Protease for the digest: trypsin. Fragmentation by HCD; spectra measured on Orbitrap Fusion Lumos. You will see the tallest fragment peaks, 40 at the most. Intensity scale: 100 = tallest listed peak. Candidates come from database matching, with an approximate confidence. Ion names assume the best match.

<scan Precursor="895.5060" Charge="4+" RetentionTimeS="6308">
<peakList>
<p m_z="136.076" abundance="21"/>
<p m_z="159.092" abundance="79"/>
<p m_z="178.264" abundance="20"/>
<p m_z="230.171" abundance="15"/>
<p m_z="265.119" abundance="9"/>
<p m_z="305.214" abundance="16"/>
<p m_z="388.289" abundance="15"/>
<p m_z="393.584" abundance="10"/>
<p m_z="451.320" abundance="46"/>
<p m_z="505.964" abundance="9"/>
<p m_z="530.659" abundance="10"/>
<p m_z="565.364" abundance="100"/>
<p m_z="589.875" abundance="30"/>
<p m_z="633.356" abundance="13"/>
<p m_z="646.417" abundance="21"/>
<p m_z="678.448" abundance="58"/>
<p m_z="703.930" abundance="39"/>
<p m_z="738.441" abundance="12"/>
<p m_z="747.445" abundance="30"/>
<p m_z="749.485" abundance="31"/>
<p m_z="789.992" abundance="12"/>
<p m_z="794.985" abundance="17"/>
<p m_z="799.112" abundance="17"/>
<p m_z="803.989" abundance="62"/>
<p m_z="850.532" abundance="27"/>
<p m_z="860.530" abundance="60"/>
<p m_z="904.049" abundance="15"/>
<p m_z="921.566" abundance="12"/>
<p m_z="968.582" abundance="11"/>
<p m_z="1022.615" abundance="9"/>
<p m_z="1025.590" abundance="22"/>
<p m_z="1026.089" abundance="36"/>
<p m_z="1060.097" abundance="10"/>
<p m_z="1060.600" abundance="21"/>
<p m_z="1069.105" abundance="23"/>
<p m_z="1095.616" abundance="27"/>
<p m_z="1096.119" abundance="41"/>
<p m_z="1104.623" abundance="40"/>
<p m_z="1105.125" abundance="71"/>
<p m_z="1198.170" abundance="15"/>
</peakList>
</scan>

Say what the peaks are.
  451.320 y1
  565.364 y2
  678.448 y3
  749.485 y4
  850.532 y5
  921.566 y6
  1022.615 y7
  633.356 b4
  589.875 b6++
  646.417 b7++
  703.930 b8++
  747.445 b9++
  803.989 b10++
  860.530 b11++
  904.049 b12++
  1025.590 b14++
  1069.105 b15++
  1104.623 b16++
  738.441 b9-H2O++
  794.985 b10-H2O++
  1060.097 b15-H2O++
  1060.600 b15-NH3++
  1095.616 b16-H2O++
  1096.119 b16-NH3++
  265.119 internal-YT
  136.076 imm Y
  159.092 imm W
  305.214 whole tag
  1026.089 b14++ isotope
  1105.125 b16++ isotope

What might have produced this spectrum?
(tmtpro)-GEAALK(tmtpro)IDSIISQDSAWYTATAINK(tmtpro)
Assignment confidence: firm
Competing matches: nothing close

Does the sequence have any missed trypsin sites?
It contains 1, located after K6.

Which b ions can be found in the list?
b4, b6, b7, b8, b9, b10, b11, b12, b14, b15 and b16.

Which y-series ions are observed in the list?
y1, y2, y3, y4, y5, y6 and y7.

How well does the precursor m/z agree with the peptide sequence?
The m/z should be 895.5026 in theory, so the error is +3.8 ppm.